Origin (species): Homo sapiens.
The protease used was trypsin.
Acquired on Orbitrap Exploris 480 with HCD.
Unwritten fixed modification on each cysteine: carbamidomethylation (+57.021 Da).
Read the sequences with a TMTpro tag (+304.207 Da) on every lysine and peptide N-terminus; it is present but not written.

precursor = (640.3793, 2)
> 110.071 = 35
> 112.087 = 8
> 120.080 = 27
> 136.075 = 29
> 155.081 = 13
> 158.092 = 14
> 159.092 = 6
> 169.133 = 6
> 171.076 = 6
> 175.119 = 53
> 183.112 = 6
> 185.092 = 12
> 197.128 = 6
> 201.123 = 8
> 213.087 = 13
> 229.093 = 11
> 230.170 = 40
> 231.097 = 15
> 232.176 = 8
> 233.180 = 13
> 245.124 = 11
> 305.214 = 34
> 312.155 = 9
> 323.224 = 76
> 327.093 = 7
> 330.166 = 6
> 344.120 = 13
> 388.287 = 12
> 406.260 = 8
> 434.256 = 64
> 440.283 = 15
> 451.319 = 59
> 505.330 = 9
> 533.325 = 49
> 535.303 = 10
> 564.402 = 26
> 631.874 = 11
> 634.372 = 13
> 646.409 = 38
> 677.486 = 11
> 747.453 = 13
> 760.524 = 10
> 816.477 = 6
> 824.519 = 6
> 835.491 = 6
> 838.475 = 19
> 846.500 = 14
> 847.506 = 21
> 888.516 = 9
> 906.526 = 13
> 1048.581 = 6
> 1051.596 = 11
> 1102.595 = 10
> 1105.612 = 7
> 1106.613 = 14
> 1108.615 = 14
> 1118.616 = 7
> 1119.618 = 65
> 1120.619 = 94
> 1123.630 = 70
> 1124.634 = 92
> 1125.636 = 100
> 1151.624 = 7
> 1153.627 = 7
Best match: ETVLSALSR, 98%
Matched intensity: 17%
Protein match: Programmed cell death 6-interacting protein (PDCD6IP, Q8WUM4)
Observed mass: 1278.744 Da
Residues whose order the peaks leave open: S5-S8
Peak identities: 112.09: imm(R-NH3), 158.09: y1-NH3, 175.12: y1, 245.12: y2-NH3, 305.21: tag ion, 406.26: a1, 434.26: b1, 535.30: b2, 634.37: b3, 747.45: b4, 816.48: b5-H2O, 846.50: y8